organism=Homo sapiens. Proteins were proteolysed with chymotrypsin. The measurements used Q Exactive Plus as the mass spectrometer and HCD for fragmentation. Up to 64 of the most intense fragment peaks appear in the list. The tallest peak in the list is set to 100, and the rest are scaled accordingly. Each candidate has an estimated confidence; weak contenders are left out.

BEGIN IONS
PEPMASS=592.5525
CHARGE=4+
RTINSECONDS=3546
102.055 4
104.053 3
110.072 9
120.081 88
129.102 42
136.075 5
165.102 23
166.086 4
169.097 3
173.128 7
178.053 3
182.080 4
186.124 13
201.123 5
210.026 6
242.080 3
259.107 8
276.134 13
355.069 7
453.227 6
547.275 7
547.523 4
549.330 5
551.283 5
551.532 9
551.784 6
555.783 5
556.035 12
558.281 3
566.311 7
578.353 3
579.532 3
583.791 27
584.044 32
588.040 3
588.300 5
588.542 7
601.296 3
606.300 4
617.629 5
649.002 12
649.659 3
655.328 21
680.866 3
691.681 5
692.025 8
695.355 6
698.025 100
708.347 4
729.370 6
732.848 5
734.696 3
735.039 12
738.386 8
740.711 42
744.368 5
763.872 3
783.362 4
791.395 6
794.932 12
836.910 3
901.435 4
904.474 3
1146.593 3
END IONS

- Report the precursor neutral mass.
  The value is 2366.181 Da, the product of (m/z − 1.00728) and 4.

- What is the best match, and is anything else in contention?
  FQKIRETGERPSNEEIMRF
Confidence in the match: 0.99

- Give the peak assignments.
  102.055 -> imm E | 104.053 -> imm M | 120.081 -> imm F | 166.086 -> y1 | 259.107 -> b2-NH3 | 276.134 -> b2 | 453.227 -> y3 | 555.783 -> y18⁴⁺ | 556.035 -> y18⁴⁺ iso1 | 558.281 -> b14³⁺ | 566.311 -> y4 | 588.040 -> p-H2O⁴⁺ | 588.300 -> p-NH3⁴⁺ | 601.296 -> b15³⁺ | 617.629 -> y15³⁺ | 655.328 -> y16³⁺ | 695.355 -> y5 | 698.025 -> y17³⁺ | 732.848 -> y12²⁺ | 734.696 -> b18³⁺ | 740.711 -> y18³⁺ | 783.362 -> y13²⁺ | 836.910 -> b14²⁺ | 901.435 -> b15²⁺